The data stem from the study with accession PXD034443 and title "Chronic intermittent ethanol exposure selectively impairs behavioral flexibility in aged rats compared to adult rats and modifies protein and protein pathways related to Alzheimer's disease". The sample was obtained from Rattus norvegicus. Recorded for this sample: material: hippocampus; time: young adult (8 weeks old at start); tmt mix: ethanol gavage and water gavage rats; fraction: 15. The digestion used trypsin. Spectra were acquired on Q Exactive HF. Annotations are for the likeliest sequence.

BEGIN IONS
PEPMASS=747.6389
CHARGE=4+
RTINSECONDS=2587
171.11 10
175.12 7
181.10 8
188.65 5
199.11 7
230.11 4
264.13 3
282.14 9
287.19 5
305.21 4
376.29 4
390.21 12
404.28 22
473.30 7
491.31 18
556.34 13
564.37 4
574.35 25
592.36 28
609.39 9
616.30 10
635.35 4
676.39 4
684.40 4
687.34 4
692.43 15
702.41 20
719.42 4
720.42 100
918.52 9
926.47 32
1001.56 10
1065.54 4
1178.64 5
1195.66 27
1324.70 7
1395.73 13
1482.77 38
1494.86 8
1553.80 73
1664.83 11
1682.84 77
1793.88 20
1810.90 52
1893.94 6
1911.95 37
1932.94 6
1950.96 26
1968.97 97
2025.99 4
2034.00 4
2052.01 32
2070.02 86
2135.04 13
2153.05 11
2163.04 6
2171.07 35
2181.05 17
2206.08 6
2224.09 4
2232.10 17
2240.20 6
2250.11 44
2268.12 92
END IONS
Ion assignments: [(175.12, "y1 +R"), (390.21, "y4 +SGA"), (616.30, "y6 +PE"), (687.34, "y7 +A"), (926.47, "y10 +PAA"), (1195.66, "y12 +LR"), (1324.70, "y13 +E"), (1395.73, "y14 +A"), (1482.77, "y15 +S"), (1553.80, "y16 +A"), (1682.84, "y17 +E"), (1810.90, "y18 +Q"), (1911.95, "y19 +T"), (1968.97, "y20 +G"), (2070.02, "y21 +T"), (2171.07, "y22 +T"), (2268.12, "y23 +P"), (404.28, "b1 +(+304.21)-V"), (491.31, "b2 +S"), (592.36, "b3 +T"), (720.42, "b4 +Q"), (918.52, "b6 +PT"), (1065.54, "y11-NH3"), (1178.64, "y12-NH3"), (1664.83, "y17-H2O"), (1793.88, "y18-NH3"), (1893.94, "y19-H2O"), (1950.96, "y20-H2O"), (2052.01, "y21-H2O"), (2153.05, "y22-H2O"), (2250.11, "y23-H2O"), (473.30, "b2-H2O"), (574.35, "b3-H2O"), (702.41, "b4-H2O"), (1001.56, "b7-H2O"), (376.29, "a1"), (564.37, "a3"), (692.43, "a4"), (171.11, "internal PT-CO"), (181.10, "internal PT-H2O"), (199.11, "internal PT"), (230.11, "internal TQ"), (305.21, "whole tag")]
Best match: (+304.21)-VSTQPTTGTQEASAELRPAAAPESGAR (99%)
Modified residues: a TMTpro tag on the N-terminus
Molecular formula: C118[13C]7H208N36[15N]2O46
Precursor mass error: -0.5 ppm
Matched intensity: 88%
Bonds covered: 20 of 26
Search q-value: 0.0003
From protein: NADH:ubiquinone oxidoreductase subunit V3 (Ndufv3, G3V644)
Protein positions: 288-314
Species: Rattus norvegicus
Neutral mass: 2986.526 Da
Order taken from the database: L16-R17, P18-A20, P22-E23, S24-A26